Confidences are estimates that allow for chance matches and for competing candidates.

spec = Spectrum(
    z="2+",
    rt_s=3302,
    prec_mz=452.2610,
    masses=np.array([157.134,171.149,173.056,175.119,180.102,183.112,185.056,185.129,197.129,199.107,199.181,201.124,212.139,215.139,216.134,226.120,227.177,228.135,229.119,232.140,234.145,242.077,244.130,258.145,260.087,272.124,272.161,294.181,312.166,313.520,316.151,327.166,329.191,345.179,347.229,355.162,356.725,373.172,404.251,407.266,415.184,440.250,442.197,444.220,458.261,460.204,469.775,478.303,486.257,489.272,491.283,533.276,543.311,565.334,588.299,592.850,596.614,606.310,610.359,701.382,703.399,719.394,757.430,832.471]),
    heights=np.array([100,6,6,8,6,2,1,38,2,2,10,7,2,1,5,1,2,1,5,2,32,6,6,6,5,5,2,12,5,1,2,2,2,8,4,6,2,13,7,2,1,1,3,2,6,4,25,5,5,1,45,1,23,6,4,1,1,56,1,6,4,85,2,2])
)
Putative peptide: ALLDSGLSK, confident
Chemical formula: C39H70N10O14; Intensity explained: 71%; Backbone bonds with an ion: 7 of 8; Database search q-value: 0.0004; Measured neutral mass: 902.507 Da
Ion assignments: [(157.13, "a(2)"), (719.39, "y(7)"), (606.31, "y(6)"), (491.28, "y(5)"), (185.13, "b(2)"), (234.15, "y(2)"), (373.17, "internal-LDSG"), (199.18, "internal-LL-CO"), (345.18, "internal-SGLS"), (404.25, "y(4)"), (201.12, "internal-LS"), (242.08, "internal-DSG-H2O"), (701.38, "y(7)-H2O"), (258.15, "internal-SGL"), (260.09, "internal-DSG"), (229.12, "internal-LD"), (216.13, "y(2)-H2O"), (588.30, "y(6)-H2O"), (347.23, "y(3)"), (832.47, "y(8)"), (227.18, "internal-LL"), (316.15, "internal-LDS"), (183.11, "internal-LS-H2O")]

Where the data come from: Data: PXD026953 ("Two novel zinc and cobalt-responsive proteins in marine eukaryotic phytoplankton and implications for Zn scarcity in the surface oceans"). Experimental condition: organism: Thalassiosira pseudonana; strain: CCMP1335; material: whole cells; treatment: cobalt added (no zinc); time: log phase; medium: EDTA-buffered trace metal seawater medium. The proteins underwent trypsin digestion. Instrument of acquisition: Q Exactive.